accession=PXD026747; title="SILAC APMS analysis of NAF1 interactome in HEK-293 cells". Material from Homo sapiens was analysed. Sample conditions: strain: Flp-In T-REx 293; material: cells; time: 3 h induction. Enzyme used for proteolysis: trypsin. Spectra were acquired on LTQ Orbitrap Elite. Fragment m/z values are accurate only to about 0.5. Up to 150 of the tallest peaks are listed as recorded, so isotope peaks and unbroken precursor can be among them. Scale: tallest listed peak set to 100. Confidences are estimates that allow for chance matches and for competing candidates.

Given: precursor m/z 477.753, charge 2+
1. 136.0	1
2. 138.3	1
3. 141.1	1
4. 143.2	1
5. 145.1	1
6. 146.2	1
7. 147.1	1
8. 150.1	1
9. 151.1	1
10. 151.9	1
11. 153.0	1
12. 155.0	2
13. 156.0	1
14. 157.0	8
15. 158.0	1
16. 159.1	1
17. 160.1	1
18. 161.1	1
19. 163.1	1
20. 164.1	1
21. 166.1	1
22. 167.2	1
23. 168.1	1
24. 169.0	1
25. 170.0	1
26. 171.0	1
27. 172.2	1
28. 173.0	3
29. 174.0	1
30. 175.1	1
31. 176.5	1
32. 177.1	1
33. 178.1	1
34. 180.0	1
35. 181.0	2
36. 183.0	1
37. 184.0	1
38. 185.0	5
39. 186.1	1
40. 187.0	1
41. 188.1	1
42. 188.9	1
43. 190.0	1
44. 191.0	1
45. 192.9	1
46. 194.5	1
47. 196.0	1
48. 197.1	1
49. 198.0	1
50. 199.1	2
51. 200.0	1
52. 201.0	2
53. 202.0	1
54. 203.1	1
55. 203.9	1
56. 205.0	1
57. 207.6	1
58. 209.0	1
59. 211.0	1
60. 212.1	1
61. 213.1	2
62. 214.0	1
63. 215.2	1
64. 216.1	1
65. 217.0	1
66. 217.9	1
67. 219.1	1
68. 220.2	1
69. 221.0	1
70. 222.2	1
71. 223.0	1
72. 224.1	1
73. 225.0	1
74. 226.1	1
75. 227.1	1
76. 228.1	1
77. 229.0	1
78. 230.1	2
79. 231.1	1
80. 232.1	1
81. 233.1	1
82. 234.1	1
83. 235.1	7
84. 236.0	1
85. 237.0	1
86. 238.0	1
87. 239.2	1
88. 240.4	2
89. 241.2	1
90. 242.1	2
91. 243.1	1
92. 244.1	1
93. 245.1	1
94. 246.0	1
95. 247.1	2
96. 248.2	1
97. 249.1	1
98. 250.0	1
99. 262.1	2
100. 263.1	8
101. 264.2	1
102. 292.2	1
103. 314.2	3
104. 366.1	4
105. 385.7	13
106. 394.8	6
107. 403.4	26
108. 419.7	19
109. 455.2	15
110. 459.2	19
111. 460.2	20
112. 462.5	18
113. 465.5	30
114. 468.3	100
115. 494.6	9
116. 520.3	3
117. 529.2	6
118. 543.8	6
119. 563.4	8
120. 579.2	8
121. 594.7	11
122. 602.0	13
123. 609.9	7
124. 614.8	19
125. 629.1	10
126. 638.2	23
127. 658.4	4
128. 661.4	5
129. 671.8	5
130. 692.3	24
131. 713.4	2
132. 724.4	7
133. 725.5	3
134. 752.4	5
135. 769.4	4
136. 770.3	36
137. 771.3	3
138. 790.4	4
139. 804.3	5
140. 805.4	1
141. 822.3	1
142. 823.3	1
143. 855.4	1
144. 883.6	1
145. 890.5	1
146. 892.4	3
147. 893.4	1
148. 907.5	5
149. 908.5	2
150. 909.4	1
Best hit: AIGDHFYK(+4)
P(correct): 0.95
Close rivals: none close
Modifications: a SILAC label on K8; Bond coverage: 3 of 7; Protein match: Protein phosphatase 1G (PPM1G, O15355); Location: 399-406; Precursor neutral mass: 953.491 Da; Residues whose order the peaks leave open: A1-I2, G3-F6
Identified fragments:
prec-H2O²⁺: 468.3
y6: 770.3
y6²⁺: 385.7
a2: 157.0
b2: 185.0
b7: 804.3
y6-H2O: 752.4
y2: 314.2
y6 M+1: 771.3
b7 M+1: 805.4